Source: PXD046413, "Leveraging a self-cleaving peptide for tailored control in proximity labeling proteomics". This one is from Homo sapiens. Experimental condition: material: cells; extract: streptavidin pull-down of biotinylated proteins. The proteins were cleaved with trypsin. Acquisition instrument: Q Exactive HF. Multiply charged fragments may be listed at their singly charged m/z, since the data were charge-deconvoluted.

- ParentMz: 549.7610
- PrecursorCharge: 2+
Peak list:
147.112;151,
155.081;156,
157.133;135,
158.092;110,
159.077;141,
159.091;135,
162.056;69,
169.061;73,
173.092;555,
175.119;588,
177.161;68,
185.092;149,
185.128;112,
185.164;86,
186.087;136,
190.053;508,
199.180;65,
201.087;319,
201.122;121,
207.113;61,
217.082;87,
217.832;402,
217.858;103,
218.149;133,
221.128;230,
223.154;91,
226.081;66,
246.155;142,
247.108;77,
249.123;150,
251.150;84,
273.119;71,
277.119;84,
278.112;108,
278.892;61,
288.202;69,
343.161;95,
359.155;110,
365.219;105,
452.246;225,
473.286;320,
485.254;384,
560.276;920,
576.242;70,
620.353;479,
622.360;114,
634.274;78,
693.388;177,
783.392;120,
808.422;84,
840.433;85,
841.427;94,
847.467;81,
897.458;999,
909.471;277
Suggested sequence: [Acetyl]-M[Oxidation]TDAAVSFAK
Confidence: near certain
PTMs: acetylation on the N-terminus and oxidation on M1
Formula: C47H75N11O17S
Theoretical neutral mass: 1097.5063 Da
Explained intensity: 19%
Cleavages seen: 8 of 9
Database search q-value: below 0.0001
Species: Homo sapiens
Neutral mass: 1097.507 Da
Order taken from the database: A5-V6
Assigned peaks: 147.112 = y1 | 218.149 = y2 | 365.219 = y3 | 452.246 = y4 | 622.360 = y6 | 693.388 = y7 | 808.422 = y8 | 909.471 = y9 | 190.053 = b1 | 201.122 = y2-NH3 | 162.056 = a1